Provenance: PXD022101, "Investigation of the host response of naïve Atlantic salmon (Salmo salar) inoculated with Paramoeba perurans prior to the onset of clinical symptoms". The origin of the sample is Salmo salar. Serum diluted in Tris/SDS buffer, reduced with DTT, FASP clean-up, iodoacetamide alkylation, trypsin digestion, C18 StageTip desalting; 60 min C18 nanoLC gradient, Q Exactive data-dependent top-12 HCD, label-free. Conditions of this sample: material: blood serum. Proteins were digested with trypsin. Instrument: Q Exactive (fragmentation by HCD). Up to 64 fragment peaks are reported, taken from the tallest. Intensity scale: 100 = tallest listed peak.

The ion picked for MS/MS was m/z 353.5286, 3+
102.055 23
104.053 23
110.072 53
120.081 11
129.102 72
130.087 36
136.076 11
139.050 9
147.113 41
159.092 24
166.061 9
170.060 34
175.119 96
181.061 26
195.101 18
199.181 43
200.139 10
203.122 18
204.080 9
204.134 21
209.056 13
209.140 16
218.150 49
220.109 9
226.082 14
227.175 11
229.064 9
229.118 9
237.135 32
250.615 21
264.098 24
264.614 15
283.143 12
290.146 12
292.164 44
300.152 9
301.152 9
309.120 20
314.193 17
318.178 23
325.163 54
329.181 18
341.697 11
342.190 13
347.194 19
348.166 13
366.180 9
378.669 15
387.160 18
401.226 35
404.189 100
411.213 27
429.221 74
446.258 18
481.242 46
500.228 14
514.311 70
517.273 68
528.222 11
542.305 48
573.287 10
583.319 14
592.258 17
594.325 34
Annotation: y1 +R 175.119, y2 +D 290.146, y3 +N 404.189, y4 +I 517.273, b4 342.190, b5 +S 429.221, b6 +L 542.305, y3-NH3 387.160, b4-NH3 325.163, b5-H2O 411.213, a4 314.193, a5 401.226, a6 514.311, GASL internal 329.181
Rank 1: RGGASLINDR - very strong
Modified residues: none; Elemental formula: C42H75N17O15; Calculated mass: 1057.5629 Da; Precursor error: +1.1 ppm; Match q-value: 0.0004